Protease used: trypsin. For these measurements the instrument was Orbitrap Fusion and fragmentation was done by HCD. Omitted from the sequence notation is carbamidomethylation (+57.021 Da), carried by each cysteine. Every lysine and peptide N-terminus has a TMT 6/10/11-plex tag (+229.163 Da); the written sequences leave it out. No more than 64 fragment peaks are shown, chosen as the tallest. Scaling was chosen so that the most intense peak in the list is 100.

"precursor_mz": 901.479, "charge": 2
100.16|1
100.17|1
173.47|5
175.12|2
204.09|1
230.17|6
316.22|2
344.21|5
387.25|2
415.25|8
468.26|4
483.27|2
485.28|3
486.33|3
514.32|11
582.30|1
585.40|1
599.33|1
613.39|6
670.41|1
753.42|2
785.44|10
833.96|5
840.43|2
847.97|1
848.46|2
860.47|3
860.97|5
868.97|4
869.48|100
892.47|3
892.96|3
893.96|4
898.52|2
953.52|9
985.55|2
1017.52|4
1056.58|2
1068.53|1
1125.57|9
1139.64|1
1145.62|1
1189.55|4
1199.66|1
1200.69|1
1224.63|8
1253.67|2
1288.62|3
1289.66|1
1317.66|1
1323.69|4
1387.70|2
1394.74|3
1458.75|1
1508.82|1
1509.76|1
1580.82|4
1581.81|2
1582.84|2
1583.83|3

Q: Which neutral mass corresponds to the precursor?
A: The value is 1800.943 Da, the product of (m/z − 1.00728) and 2.

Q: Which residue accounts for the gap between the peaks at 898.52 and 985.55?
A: The residue matching the gap of 87.03 is serine (S), residue mass 87.03.

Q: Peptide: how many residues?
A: It has 16 residues.

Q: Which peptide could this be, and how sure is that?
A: NAVVGDLSAM(+15.99)NPGGVR
Certainty: near certain, 99%
Could also be: none close

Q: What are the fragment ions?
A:
- 175.12: y1
- 230.17: intact tag
- 316.22: a1
- 344.21: b1
- 387.25: a2
- 415.25: b2
- 468.26: y5-NH3
- 485.28: y5
- 486.33: a3
- 514.32: b3
- 582.30: y6-NH3
- 599.33: y6
- 613.39: b4
- 670.41: b5
- 785.44: b6
- 840.43: y9-CH4SO
- 869.48: p-CH4SO^2
- 892.47: p-H2O^2
- 892.96: p-NH3^2
- 898.52: b7
- 953.52: y10-CH4SO
- 985.55: b8
- 1017.52: y10
- 1056.58: b9
- 1125.57: y12-CH4SO
- 1189.55: y12
- 1224.63: y13-CH4SO
- 1253.67: b11-CH4SO
- 1288.62: y13
- 1317.66: b11
- 1323.69: y14-CH4SO
- 1387.70: y14
- 1394.74: y15-CH4SO
- 1458.75: y15